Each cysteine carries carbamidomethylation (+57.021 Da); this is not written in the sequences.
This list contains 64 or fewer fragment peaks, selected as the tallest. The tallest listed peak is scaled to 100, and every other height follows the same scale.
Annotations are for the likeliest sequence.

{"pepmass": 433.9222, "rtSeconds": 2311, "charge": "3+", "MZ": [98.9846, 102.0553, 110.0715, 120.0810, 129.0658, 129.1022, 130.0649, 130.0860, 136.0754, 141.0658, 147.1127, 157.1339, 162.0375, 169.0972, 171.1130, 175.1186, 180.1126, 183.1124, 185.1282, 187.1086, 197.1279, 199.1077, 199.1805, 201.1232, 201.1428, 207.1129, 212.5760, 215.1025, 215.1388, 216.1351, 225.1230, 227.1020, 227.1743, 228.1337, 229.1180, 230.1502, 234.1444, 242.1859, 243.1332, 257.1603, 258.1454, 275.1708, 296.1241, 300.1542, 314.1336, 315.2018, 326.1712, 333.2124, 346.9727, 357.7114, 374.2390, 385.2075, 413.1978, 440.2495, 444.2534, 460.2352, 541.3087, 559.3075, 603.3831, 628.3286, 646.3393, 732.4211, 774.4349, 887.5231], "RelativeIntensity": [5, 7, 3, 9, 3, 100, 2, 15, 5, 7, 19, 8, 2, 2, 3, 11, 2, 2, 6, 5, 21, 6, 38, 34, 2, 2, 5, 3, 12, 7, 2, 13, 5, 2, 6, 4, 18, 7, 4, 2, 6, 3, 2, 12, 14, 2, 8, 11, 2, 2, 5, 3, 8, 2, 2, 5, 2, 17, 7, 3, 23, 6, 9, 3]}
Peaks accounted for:
ion	m/z
y1	147.1127
y2	234.1444
y3	333.2124
y5	559.3075
y6	646.3393
y7	774.4349
y8	887.5231
b2	227.1743
y1-H2O	129.1022
y1-NH3	130.0860
y2-H2O	216.1351
y3-H2O	315.2018
y6-H2O	628.3286
a2	199.1805
internal-SPE-H2O	296.1241
internal-LAD	300.1542
internal-SPE	314.1336
internal-PEV	326.1712
imm. E	102.0553
Candidate peptides:
1. LLADLKSPEVSK (confidence 99%)
Modified residues: none | Theoretical neutral mass: 1298.7446 Da | Mass error: +0.2 ppm | Intensity explained: 55% | Bond coverage: 8 of 11 | Neutral mass: 1298.745 Da

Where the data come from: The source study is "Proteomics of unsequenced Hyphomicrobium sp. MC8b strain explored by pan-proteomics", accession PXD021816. The sample material stems from Hyphomicrobium sp. MC8b. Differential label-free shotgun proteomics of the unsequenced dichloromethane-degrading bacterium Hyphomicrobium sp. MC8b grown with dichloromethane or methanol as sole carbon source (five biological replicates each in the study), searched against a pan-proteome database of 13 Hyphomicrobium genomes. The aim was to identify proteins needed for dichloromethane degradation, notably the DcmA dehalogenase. Sample details: strain: MC8b; material: cells; medium: mineral minimal medium; time: exponential phase; genome: PRJEB40967. The protease used was trypsin. Recorded on Q Exactive HF.